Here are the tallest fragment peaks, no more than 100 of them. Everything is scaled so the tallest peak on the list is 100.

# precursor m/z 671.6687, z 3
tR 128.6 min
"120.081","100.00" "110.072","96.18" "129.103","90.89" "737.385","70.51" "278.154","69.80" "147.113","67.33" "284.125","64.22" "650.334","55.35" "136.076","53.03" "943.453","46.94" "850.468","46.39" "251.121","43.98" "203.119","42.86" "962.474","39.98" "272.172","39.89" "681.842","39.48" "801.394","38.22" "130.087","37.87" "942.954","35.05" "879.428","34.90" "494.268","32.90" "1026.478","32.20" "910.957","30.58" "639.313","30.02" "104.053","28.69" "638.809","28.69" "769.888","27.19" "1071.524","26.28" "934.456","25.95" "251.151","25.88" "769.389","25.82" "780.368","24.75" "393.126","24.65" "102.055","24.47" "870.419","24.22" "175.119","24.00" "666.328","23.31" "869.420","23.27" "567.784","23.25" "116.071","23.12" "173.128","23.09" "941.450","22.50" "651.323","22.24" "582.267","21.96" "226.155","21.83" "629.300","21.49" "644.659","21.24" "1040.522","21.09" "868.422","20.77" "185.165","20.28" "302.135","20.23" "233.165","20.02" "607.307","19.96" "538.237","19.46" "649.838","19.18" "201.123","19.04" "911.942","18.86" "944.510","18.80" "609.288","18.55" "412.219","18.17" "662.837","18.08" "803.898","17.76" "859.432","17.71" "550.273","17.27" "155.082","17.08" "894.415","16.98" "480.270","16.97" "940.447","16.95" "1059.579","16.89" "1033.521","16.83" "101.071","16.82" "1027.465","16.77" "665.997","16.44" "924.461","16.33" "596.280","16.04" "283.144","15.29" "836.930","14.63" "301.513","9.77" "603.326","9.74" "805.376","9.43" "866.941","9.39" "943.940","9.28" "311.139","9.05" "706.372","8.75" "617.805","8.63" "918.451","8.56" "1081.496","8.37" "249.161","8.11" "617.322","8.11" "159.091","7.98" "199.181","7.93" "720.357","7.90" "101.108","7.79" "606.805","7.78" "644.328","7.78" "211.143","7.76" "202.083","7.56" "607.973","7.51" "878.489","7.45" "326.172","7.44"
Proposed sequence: KPGEPIDLHM(ox)VEIMEMK (very high, 99%)
PTMs: oxidation on M10
Intensity explained: 55%
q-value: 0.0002
Neutral mass: 2011.984 Da
Peak identities: 101.11 a1, 102.06 E immonium, 104.05 M immonium, 110.07 H immonium, 129.10 y1-18, 130.09 y1-17, 147.11 y1, 226.16 b2, 278.15 y2, 284.13 internal PGE, 326.17 internal PID, 412.22 b4, 494.27 b9(2+), 538.24 y4, 567.78 b10(2+), 582.27 y9(2+), 609.29 internal PGEPID, 617.32 b11(2+), 638.81 y10(2+), 639.31 y10(2+) M+1, 650.33 precursor-64(3+), 651.32 y5, 666.00 precursor-17(3+), 666.33 precursor-17(3+) M+1, 681.84 b12(2+), 720.36 b7-17, 737.39 b7, 769.39 y13-64(2+), 769.89 y13-64(2+) M+1, 780.37 y6, 801.39 y13(2+), 803.90 b14(2+), 850.47 b8, 868.42 b15(2+), 879.43 y7, 894.42 y15(2+), 910.96 y16-64(2+), 942.95 y16(2+), 943.45 y16(2+) M+1, 962.47 y8-64, 1026.48 y8

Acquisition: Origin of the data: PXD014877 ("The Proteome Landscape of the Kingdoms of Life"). Sample conditions: organism: Gallus gallus; fraction: high-pH fraction 7. Proteolysis was carried out with trypsin. Acquired on Q Exactive with HCD.